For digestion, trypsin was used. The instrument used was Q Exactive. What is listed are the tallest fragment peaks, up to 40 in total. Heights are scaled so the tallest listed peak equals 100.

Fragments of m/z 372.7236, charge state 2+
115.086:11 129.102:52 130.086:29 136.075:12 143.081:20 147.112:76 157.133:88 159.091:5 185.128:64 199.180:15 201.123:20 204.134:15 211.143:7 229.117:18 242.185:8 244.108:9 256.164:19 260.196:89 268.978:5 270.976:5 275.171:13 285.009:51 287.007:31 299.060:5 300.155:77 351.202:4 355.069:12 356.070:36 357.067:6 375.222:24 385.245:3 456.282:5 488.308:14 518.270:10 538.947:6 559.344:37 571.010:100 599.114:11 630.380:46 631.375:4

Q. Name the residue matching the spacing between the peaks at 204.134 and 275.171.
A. The interval measures 71.037 and matches alanine (A), residue mass 71.037.

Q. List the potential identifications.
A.
1. IIGWAGK (probable, 90%)

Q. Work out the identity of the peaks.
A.
  129.102 y(1)-H2O
  130.086 y(1)-NH3
  147.112 y(1)
  159.091 imm. W
  199.180 a(2)
  204.134 y(2)
  275.171 y(3)
  518.270 y(5)
Probable co-eluting peptide: LAALDIK, charge 2, m/z 372.24; its peaks: b(2) 185.128, b(3) 256.164, y(2) 260.196, y(3) 375.222, y(4) 488.308, y(5) 559.344, y(6) 630.380